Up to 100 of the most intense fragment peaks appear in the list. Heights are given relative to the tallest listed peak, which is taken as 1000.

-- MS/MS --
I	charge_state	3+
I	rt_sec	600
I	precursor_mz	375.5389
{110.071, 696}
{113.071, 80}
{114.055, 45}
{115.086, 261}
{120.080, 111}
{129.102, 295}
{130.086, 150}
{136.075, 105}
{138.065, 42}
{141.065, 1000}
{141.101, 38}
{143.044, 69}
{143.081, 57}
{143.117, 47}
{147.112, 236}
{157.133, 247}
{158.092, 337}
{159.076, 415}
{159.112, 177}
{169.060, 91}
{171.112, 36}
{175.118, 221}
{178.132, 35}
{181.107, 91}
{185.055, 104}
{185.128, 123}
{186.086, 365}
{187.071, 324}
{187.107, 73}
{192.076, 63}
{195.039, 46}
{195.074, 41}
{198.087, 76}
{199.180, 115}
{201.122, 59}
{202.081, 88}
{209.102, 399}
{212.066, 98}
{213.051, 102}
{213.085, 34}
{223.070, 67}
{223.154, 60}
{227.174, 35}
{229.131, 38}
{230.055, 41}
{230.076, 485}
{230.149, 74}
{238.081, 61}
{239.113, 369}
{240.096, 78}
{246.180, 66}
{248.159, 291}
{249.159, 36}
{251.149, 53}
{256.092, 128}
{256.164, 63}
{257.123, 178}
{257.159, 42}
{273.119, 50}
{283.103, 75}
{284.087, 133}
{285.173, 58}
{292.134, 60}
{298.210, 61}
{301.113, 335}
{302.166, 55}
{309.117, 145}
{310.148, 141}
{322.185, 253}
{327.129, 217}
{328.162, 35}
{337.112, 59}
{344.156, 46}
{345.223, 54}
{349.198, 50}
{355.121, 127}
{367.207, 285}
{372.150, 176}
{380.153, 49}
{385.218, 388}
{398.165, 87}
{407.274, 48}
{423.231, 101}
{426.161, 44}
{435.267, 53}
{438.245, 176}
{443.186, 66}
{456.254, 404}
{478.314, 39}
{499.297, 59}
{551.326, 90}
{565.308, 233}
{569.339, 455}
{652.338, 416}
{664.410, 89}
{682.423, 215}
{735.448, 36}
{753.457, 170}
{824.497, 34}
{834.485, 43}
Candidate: ADNAAIIAHTK (confidence 99%)
Modifications: none; Chemical formula: C48H81N15O16; Monoisotopic mass: 1123.5986 Da; Mass error: -3.3 ppm; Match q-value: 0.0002; Order taken from the database: A1-D2
Peaks accounted for: 147.112 y1 +K | 248.159 y2 +T | 385.218 y3 +H | 456.254 y4 +A | 569.339 y5 +I | 285.173 y5²⁺ | 682.423 y6 +I | 753.457 y7 +A | 824.497 y8 +A | 187.071 b2 +AD | 301.113 b3 +N | 372.150 b4 +A | 443.186 b5 +A | 129.102 y1-H2O | 130.086 y1-NH3 | 230.149 y2-H2O | 367.207 y3-H2O | 438.245 y4-H2O | 551.326 y5-H2O | 664.410 y6-H2O | 735.448 y7-H2O | 169.060 b2-H2O | 283.103 b3-H2O | 284.087 b3-NH3 | 355.121 b4-NH3 | 426.161 b5-NH3 | 159.076 a2 | 273.119 a3 | 344.156 a4 | 115.086 int. AA-CO | 143.081 int. AA | 157.133 int. AI-CO | 158.092 int. NA-CO | 181.107 int. AH-CO | 185.128 int. AI | 186.086 int. NA | 199.180 int. II-CO | 202.081 int. DN-CO | 209.102 int. AH | 227.174 int. II | 230.076 int. DN | 239.113 int. HT | 256.164 int. AAI | 257.123 int. NAA | 298.210 int. AII | 310.148 int. AHT | 322.185 int. IAH | 423.231 int. IAHT | 435.267 int. IIAH | 110.071 H immonium

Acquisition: The digesting enzyme was trypsin. Mass spectrometer: Q Exactive HF. Fragmentation method: HCD.